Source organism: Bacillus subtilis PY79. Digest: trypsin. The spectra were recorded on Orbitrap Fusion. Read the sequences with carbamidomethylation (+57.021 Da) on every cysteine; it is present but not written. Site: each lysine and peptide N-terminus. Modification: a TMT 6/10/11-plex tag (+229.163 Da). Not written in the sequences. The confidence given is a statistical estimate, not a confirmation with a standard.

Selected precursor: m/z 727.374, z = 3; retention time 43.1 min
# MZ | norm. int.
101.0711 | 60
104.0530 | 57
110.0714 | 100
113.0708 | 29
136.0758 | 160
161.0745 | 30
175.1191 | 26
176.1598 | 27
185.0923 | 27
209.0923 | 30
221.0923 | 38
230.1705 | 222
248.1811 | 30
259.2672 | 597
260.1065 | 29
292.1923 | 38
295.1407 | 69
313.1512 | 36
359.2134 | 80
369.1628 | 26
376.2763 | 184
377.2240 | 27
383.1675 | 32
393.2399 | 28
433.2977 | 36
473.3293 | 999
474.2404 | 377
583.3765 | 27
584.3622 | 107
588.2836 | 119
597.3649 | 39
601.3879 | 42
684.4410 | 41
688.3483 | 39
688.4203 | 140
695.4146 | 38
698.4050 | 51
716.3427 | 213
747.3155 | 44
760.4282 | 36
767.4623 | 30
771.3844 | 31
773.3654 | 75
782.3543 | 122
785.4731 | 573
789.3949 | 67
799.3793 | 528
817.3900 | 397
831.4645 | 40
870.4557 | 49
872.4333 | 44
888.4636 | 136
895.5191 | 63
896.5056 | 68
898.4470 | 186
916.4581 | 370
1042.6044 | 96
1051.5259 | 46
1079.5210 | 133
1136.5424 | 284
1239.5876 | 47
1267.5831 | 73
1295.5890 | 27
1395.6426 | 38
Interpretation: EDNQTVYGMQPSQPK - 0.99
Elemental formula: C88[13C]8H152N22[15N]2O31S; Calculated monoisotopic mass: 2179.0985 Da; Explained intensity: 78%; Protein match: Spore coat protein F-like protein YhcQ (yhcQ, P54601); Protein's organism: Bacillus subtilis
Annotated peaks: 101.07 (Imm-Q); 104.05 (Imm-M); 136.08 (Imm-Y); 185.09 (PS internal); 221.09 (YG internal); 230.17 (cleaved tag); 260.11 (MQ internal); 295.14 (QPS-H2O internal); 313.15 (QPS internal); 359.21 (b1); 376.28 (y1); 393.24 (y5 2+); 473.33 (y2); 474.24 (b2); 583.38 (y3-H2O); 584.36 (y3-NH3); 588.28 (b3); 601.39 (y3); 688.35 (a4); 688.42 (y4); 716.34 (b4); 767.46 (y5-H2O); 785.47 (y5); 789.39 (a5); 799.38 (b5-H2O); 817.39 (b5); 888.46 (a6); 895.52 (y6-H2O); 896.51 (y6-NH3); 898.45 (b6-H2O); 916.46 (b6); 1051.53 (a7); 1079.52 (b7); 1136.54 (b8); 1239.59 (a9); 1267.58 (b9); 1395.64 (b10)